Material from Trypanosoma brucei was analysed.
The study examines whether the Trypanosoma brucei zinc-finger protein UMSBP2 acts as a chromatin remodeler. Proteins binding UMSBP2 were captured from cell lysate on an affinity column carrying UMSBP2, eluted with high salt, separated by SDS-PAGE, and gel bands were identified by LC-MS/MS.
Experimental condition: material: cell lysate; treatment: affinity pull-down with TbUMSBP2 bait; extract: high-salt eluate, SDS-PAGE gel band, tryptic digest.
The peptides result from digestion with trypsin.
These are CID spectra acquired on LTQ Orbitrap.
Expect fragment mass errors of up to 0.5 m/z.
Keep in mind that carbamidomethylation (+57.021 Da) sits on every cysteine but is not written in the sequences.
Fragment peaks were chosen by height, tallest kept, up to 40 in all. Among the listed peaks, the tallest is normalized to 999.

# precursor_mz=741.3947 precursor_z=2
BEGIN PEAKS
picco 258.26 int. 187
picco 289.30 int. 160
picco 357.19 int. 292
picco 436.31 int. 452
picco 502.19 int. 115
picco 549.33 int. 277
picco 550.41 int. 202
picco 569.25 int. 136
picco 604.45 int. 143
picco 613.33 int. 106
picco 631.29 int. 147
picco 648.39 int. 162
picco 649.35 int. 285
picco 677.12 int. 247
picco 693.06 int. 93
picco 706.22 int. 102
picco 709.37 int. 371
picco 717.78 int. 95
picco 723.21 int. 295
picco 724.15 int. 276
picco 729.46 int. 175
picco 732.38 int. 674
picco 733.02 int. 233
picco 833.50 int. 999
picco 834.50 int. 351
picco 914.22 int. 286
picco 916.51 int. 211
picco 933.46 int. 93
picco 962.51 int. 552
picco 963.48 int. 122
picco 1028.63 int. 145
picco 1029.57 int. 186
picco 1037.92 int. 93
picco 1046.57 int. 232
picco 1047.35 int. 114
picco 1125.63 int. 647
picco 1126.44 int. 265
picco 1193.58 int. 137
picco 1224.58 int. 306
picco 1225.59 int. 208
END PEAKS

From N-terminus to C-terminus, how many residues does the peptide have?
12 residues long.

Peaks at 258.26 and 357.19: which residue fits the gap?
Delta = 98.93; match: valine (V) (residue mass 99.07).

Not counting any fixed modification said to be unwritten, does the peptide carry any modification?
No modifications to list.

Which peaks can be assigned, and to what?
258.26	b2
289.30	y2
357.19	b3
436.31	y3
502.19	b4-18
549.33	y4
631.29	b5-18
648.39	y5
649.35	b5
677.12	y11^2
706.22	b6
732.38	p-18^2
833.50	y7
916.51	b8-17
933.46	b8
962.51	y8
963.48	y8 13C
1028.63	b9-18
1029.57	b9-17
1046.57	b9
1125.63	y9
1126.44	y9 13C
1193.58	b10
1224.58	y10
1225.59	y10 13C

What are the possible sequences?
- EKVYEGQVLFNR	99%

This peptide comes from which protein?
Inosine-5'-monophosphate dehydrogenase (P50098), residues 475 to 486.

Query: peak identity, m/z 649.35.
m/z 649.35 is labelled b5, which refers to the first 5 residues (EKVYE), charge 1+.

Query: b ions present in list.
b2, b3, b5, b6, b8, b9 and b10.

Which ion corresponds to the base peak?
m/z 833.50 = y7; the last 7 residues (GQVLFNR), charge 1+.